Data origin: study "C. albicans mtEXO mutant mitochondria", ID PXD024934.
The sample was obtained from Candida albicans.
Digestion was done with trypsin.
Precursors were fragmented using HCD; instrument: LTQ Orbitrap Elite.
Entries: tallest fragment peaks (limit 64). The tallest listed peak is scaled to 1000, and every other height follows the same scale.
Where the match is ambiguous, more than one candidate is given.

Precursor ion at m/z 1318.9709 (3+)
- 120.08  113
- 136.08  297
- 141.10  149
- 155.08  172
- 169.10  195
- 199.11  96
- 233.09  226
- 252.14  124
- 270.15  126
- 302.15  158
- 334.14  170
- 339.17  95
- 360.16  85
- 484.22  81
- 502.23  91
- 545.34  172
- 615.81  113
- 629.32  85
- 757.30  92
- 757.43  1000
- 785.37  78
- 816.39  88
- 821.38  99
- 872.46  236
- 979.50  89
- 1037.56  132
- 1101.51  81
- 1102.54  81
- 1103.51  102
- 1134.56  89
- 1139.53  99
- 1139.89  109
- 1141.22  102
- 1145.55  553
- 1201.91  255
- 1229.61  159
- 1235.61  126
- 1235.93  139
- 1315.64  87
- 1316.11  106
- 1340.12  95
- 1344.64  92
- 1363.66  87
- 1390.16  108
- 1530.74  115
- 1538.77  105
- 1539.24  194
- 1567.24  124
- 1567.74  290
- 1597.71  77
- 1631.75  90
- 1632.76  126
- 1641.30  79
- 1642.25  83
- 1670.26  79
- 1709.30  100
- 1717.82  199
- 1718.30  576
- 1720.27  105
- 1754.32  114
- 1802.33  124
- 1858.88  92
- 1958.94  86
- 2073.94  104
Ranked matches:
  YSTPAPGFGPTTFTEVLDDVN[+0.9840]ITWDKNDDPDRLEK (45%)
  YSTPAPGFGPTTFTEVLDDVNITWDKNDDPDRLEK as its M+1 isotope (15%)
The 1 Da shift has two readings: isotope or deamidation.
Observed mass: 3953.891 Da
Ions assigned under the best match:
757.43  y6+
1718.30  y30++
136.08  imm(Y)
1567.74  y27++
1201.91  y32+++
872.46  y7+
233.09  b2-H2O+
169.10  int(PA)
1539.24  y26++
545.34  y4+
155.08  int(PG)
334.14  b3-H2O+
1229.61  y10+
302.15  int(PGF)
141.10  int(PA-CO)
1632.76  y28-NH3++
270.15  int(TPA)
252.14  int(TPA-H2O)
1802.33  y32++
1530.74  y12+
120.08  imm(F)
1316.11  y22++
2073.94  y17+
1709.30  y30-H2O++
821.38  b8+
199.11  int(TP)
1344.64  y11+
502.23  b5-H2O+
1631.75  y13+
816.39  y13++
1958.94  y16+
1101.51  y9+
1641.30  y28++